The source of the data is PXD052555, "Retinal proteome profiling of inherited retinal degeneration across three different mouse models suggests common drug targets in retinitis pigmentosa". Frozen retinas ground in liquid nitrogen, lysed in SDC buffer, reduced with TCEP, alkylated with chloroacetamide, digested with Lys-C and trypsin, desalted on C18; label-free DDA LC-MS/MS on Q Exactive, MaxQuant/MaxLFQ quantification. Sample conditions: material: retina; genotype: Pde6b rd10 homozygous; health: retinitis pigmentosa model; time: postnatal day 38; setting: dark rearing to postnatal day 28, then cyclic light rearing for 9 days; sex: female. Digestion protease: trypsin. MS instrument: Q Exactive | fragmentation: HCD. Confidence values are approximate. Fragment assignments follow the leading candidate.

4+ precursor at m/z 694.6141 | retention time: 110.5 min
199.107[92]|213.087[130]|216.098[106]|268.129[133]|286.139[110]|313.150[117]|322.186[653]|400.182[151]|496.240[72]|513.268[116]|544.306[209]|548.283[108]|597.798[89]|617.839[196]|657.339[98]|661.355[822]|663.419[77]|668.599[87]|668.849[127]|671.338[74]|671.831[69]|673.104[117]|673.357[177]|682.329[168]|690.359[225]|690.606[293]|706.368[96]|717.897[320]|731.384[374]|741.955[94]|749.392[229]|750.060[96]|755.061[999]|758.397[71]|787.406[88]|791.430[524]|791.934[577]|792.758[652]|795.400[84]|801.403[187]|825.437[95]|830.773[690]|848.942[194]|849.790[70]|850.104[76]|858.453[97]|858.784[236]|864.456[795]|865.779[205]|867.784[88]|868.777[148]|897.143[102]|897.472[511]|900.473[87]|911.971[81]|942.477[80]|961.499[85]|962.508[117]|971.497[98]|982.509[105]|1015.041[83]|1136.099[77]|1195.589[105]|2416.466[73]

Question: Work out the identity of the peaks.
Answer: 322.19: y2+ +FR, 548.28: y4+ +PE, 544.31: y10++, 617.84: y11++ +F, 661.36: y12++ +S, 717.90: y13++ +I, 791.43: y14++ +F, 848.94: y15++ +D, 897.47: y16++ +P, 961.50: y17++ +Q, 731.38: y19+++ +NR, 755.06: y20+++ +A, 792.76: y21+++ +L, 830.77: y22+++ +N, 864.46: y23+++ +T, 286.14: b3+ +SPT, 400.18: b4+ +N, 513.27: b5+ +L, 982.51: b9+, 597.80: b11++ +PD, 671.34: b12++ +F, 867.78: b24+++, 801.40: y7-NH3+, 900.47: y8-NH3+, 268.13: b3-H2O+, 496.24: b5-NH3+, 690.36: precursor-NH3++++, 199.11: int PT, 213.09: int PD, 216.10: int TN, 313.15: int PTN, 690.61: precursor-NH3++++ M+1, 791.93: y14++ M+1

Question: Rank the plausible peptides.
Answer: SPTNLANRQPDFISFGLVGGRPEFR
Chance of being right: 99%

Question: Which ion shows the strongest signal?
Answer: The peak at m/z 755.061 belongs to y20+++, i.e. the last 20 residues (ANRQPDFISFGLVGGRPEFR), charge 3+.

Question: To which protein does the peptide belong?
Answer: Basement membrane-specific heparan sulfate proteoglycan core protein (Hspg2, Q05793), residues 3030 to 3054.

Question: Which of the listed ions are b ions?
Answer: b3, b4, b5, b9, b11, b12 and b24.